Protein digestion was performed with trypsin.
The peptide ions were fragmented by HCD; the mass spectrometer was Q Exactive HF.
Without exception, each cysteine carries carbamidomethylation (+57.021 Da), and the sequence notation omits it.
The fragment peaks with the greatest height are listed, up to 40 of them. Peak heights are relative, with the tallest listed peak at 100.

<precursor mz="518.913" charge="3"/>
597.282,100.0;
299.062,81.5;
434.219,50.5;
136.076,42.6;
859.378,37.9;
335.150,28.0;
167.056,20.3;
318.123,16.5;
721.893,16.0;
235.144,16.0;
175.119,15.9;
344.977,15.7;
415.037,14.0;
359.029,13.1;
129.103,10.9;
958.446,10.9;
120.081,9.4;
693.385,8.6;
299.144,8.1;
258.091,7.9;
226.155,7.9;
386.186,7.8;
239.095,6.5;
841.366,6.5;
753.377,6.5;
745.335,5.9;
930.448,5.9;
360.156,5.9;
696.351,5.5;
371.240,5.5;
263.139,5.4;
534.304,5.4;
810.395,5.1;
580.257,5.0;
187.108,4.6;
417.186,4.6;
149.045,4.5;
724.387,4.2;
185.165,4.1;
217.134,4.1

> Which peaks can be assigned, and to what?
175.119: y1, 335.150: y2, 434.219: y3, 597.282: y4, 299.144: y4(2+), 696.351: y5, 753.377: y6, 810.395: y7, 226.155: b2, 386.186: b3, 745.335: b6, 859.378: b8, 958.446: b9, 318.123: y2-17, 580.257: y4-17, 841.366: b8-18, 930.448: a9, 235.144: int VY-28, 258.091: int PC, 263.139: int VY, 360.156: int PFD, 120.081: imm(F), 136.076: imm(Y)

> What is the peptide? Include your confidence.
KPCPFDGGVYVCR
Estimated probability: 99%

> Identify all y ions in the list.
y1, y2, y3, y4, y5, y6 and y7.

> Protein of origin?
Myosin-binding protein C, cardiac-type (A0A8D1JYK6), residues 1427 to 1439 (shared; other genes: 25).